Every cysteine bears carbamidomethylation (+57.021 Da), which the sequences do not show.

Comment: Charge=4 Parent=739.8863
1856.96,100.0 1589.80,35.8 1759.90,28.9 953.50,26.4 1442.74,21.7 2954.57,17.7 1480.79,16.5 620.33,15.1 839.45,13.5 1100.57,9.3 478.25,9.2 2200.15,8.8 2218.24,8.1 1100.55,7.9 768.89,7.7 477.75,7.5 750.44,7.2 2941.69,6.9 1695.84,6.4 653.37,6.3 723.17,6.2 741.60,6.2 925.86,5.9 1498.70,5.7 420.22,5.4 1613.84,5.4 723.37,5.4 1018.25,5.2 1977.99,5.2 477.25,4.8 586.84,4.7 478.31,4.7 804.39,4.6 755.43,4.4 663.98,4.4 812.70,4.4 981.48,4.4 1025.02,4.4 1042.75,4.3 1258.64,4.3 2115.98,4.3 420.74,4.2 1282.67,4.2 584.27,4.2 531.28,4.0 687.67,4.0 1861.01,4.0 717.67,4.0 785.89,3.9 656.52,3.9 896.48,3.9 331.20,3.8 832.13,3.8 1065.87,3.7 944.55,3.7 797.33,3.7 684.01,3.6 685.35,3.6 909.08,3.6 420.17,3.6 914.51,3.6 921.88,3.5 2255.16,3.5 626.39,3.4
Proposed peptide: AALHIFWNFPGIFGNQQQHYLDVIK
Probability correct: 0.90
Molecular formula: C142H202N36O34 | Monoisotopic mass: 2955.5184 Da | Explained intensity: 47% | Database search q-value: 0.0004 | Stretches of unproven order: A1-H4, I5-F6, G11-I12, G14-H19, Y20-K25
Matched peaks: b8²⁺ (477.25), b6 (653.37), y6 (750.44), b7 (839.45), b8 (953.50), b9 (1100.57), y21²⁺ (1282.67), y12 (1442.74), y13 (1589.80), y15 (1759.90), y16 (1856.96)

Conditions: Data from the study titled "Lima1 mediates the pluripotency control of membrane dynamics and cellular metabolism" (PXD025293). Species: Mus musculus. The sample: treatment: proximity-dependent biotinylation of Lima1 interactors; extract: anti-biotin antibody enrichment of biotinylated peptides. The enzyme used for digestion was trypsin. Measurements were performed with timsTOF Pro as the instrument. Fragments with a clear isotope pattern were recalculated as singly charged ions.